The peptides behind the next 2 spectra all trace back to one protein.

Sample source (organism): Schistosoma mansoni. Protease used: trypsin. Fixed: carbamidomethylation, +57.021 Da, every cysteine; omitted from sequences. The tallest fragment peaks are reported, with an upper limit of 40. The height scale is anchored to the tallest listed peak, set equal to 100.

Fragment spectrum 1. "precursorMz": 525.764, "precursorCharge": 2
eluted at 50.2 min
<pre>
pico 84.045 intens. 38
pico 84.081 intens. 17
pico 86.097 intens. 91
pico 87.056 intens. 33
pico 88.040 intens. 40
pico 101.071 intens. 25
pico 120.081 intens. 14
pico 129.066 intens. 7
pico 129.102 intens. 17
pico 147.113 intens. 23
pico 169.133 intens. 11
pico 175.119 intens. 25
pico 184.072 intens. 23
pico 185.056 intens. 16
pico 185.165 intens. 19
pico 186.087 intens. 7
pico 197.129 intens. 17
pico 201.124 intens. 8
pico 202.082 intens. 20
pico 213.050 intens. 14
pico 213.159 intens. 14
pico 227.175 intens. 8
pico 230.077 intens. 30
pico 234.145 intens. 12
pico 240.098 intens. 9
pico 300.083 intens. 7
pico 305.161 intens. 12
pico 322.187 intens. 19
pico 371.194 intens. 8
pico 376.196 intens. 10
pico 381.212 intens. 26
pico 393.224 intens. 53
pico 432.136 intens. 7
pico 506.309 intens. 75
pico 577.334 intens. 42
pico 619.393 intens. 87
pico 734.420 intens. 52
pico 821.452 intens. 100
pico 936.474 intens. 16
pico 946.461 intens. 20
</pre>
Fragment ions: y1 = 175.119; y2 = 322.187; y3 = 393.224; y4 = 506.309; y5 = 619.393; y6 = 734.420; y7 = 821.452; y8 = 936.474; b2 = 230.077; b4 = 432.136; y2-NH3 = 305.161; y3-NH3 = 376.196; b2-NH3 = 213.050; b3-NH3 = 300.083; a1 = 87.056; a2 = 202.082; LL internal = 227.175; imm L/I = 86.097; imm D = 88.040; imm F = 120.081
Possible identities:
- NDSDLLAFR [near certain]

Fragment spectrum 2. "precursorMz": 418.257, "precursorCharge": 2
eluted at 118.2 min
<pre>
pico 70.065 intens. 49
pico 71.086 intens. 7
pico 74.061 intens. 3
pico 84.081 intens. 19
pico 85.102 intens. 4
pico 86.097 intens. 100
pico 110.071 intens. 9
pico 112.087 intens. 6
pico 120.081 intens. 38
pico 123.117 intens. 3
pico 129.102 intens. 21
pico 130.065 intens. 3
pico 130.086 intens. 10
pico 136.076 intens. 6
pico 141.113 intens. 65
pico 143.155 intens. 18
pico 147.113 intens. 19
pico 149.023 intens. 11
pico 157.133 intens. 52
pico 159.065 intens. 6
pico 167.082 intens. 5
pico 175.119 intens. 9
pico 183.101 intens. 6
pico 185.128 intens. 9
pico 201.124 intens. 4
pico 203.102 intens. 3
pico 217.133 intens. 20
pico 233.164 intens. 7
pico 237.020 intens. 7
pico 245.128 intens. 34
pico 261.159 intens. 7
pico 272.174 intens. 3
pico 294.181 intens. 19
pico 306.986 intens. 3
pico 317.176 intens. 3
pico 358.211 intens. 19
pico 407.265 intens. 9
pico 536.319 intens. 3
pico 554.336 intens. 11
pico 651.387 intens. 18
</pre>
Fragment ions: y1 = 147.113; y2 = 294.181; y3 = 407.265; y4 = 554.336; y5 = 651.387; b2 = 185.128; y1-H2O = 129.102; y1-NH3 = 130.086; y4-H2O = 536.319; a2 = 157.133; PF-CO internal = 217.133; FL-CO internal = 233.164; PF internal = 245.128; FL internal = 261.159; LPF internal = 358.211; imm P = 70.065; imm K-NH3 = 84.081; imm L/I = 86.097; imm F = 120.081
Possible identities:
- ALPFLFK [near certain]

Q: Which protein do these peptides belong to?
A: Mannose-6-phosphate isomerase (A0A3Q0KIY2).

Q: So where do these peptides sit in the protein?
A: ALPFLFK (83-89), NDSDLLAFR (461-469).

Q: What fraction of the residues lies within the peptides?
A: Coverage: 16 of 477 residues, 3%.